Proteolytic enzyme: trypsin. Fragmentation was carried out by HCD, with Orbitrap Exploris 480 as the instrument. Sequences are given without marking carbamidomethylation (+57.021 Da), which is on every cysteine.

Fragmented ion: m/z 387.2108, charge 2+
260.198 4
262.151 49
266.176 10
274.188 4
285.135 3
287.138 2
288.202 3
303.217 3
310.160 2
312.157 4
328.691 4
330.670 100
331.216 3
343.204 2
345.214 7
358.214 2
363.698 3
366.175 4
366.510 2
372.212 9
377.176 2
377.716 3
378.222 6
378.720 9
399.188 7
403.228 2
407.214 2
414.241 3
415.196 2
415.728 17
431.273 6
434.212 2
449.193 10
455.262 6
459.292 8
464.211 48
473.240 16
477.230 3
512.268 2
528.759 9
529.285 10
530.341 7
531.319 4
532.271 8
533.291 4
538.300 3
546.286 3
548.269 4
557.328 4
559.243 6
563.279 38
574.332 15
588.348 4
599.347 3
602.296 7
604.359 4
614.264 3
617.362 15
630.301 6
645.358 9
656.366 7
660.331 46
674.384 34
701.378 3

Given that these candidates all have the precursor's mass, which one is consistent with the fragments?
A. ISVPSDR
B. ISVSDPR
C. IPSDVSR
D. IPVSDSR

Selected: D, IPVSDSR. b and y ions that find a matching peak: 3 for A, 2 for B, 5 for C and 7 for D.

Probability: 98%
Labelled peaks: y2 (262.151); y3 (377.176); y4 (464.211); y5 (563.279); y6 (660.331); y6^2 (330.670); b5 (512.268); int(PVSD) (399.188)